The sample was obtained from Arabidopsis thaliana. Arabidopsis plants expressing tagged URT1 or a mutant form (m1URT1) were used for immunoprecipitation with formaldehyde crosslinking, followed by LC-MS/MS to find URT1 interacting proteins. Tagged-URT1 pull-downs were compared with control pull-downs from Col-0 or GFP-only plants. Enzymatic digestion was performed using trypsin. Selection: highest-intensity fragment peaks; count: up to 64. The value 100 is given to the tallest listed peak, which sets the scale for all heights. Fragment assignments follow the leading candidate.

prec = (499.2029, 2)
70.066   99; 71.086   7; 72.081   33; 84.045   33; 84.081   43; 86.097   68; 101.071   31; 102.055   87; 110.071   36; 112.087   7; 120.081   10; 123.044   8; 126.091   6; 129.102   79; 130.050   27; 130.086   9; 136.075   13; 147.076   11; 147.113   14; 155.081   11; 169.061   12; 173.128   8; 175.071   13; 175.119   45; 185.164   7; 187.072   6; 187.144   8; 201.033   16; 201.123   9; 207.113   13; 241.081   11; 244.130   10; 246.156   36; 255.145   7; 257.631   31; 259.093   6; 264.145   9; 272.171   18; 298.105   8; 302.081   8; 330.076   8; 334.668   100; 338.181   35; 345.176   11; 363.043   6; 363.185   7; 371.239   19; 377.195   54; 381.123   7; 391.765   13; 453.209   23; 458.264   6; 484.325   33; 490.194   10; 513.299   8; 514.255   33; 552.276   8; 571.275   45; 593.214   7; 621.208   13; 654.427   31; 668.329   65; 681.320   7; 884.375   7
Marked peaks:
ion	m/z
Imm-P	70.066
Imm-E-H2O	84.045
Imm-E	102.055
Imm-H	110.071
Imm-R-NH3	112.087
int(PG)	155.081
int(GE-H2O)	169.061
y(1)	175.119
int(GE)	187.072
b(2)	201.033
y(2)	246.156
y(4)++	257.631
a(3)	302.081
b(3)	330.076
y(6)++	334.668
y(3)	377.195
precursor-H2O++	490.194
y(4)	514.255
y(5)	571.275
a(6)	593.214
b(6)	621.208
y(6)	668.329
Top hit: C(pyrocam)GEPGHMAR 0.75; or other 0.25